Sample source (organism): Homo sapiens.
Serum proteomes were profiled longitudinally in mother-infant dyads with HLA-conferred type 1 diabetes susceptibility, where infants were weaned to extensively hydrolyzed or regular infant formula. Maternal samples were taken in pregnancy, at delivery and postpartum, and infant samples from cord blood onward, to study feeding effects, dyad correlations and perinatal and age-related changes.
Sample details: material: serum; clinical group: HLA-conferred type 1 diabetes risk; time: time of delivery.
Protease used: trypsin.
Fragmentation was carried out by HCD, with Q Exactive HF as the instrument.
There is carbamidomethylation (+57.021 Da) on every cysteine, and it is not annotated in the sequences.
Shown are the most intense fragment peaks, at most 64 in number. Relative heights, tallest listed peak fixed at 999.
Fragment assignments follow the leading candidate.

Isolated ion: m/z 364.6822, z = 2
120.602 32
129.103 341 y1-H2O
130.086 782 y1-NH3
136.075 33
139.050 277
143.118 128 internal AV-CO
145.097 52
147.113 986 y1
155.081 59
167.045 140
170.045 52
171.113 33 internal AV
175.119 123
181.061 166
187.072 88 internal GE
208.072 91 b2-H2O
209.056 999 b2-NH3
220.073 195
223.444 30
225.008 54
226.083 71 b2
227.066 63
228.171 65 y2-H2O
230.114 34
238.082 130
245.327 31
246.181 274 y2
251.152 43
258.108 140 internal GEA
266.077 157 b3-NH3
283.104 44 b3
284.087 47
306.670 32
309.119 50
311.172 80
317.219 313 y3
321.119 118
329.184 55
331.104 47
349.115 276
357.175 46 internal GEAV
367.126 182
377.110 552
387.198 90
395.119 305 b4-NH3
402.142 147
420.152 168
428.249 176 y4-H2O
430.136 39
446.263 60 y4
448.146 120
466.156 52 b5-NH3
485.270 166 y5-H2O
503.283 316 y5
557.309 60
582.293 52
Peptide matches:
1. (pyro)-QNGEAVK (confidence 99%)
Chemical formula: C30H49N9O12 | Precursor mass error: -0.3 ppm | Bonds covered: 5 of 6 | From protein: Immunoglobulin heavy constant mu (IGHM, P01871) | Location: 262-268 | Stretches of unproven order: Q1-N2